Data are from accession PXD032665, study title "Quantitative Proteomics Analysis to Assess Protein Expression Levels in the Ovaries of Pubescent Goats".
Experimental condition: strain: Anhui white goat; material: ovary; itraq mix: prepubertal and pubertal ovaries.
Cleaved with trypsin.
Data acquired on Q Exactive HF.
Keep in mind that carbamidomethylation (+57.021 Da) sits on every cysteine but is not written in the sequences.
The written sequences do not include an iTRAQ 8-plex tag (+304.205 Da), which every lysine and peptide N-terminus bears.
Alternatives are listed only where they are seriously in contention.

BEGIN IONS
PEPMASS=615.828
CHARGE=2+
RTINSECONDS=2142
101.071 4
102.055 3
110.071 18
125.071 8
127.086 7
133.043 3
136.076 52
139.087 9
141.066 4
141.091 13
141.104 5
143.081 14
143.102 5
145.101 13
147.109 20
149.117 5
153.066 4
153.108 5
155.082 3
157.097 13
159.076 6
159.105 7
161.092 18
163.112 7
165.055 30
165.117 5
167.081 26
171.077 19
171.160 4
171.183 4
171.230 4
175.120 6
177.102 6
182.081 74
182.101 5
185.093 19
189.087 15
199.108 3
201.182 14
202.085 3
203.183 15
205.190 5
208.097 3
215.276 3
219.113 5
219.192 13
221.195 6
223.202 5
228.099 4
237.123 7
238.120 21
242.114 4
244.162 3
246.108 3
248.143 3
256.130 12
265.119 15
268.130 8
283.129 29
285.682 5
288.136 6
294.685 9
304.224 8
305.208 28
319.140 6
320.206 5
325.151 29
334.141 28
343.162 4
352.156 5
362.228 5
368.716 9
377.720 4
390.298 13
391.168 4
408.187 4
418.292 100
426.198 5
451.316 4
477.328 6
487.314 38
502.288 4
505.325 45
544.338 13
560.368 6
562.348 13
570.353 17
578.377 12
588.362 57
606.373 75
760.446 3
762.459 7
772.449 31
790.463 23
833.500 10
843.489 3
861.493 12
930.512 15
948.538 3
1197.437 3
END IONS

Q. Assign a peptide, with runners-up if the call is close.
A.
1. LSTPSASTY | 0.99

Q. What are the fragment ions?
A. immonium Y = 136.076, int. SA-18 = 141.066, int. PS-28 = 157.097, int. SA = 159.076, int. ST-28 = 161.092, int. PS-18 = 167.081, int. ST-18 = 171.077, y1 = 182.081, int. PS = 185.093, int. ST = 189.087, int. TP = 199.108, int. SAS-18 = 228.099, int. PSA-18 = 238.120, int. SAS = 246.108, int. PSA = 256.130, y2-18 = 265.119, y2 = 283.129, int. PSAS = 343.162, y3-18 = 352.156, a1 = 390.298, b1 = 418.292, a2 = 477.328, b2-18 = 487.314, b2 = 505.325, a3 = 578.377, b3-18 = 588.362, b3 = 606.373, a5 = 762.459, b5-18 = 772.449, b5 = 790.463, a6 = 833.500, b6-18 = 843.489, b6 = 861.493, b7-18 = 930.512, b7 = 948.538